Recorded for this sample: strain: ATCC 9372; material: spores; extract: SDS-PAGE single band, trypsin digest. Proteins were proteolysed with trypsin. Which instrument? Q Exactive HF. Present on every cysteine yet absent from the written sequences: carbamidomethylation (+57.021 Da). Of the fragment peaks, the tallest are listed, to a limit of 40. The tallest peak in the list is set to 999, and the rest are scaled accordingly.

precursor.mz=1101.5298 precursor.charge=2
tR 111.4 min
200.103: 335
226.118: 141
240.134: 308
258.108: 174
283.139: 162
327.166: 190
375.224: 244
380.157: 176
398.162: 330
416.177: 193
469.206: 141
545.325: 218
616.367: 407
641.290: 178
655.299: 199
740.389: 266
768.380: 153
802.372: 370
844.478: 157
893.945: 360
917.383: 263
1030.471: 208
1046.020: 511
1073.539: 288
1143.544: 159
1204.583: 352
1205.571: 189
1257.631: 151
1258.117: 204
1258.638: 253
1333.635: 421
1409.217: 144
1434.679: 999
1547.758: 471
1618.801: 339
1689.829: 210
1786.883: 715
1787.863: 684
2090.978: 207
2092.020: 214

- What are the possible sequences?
  EGAASPAALTEMNDEVAGLVEK (99%)

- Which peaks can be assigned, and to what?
  200.103  int(GAA)
240.134  int(PAA)
258.108  b3
327.166  int(AASP)
375.224  y3
398.162  b5-H2O
416.177  b5
545.325  y5
616.367  y6
655.299  b8
740.389  a9
768.380  b9
844.478  y8
893.945  y17++
1073.539  y10
1204.583  y11
1333.635  y12
1434.679  y13
1547.758  y14
1618.801  y15
1689.829  y16
1786.883  y17

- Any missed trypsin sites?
  No site was missed.

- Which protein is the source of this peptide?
  beta-N-acetylhexosaminidase (BATR1942_19470, A0ABM5M3L6), residues 62 to 83.

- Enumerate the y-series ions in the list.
  y3, y5, y6, y8, y10, y11, y12, y13, y14, y15, y16 and y17.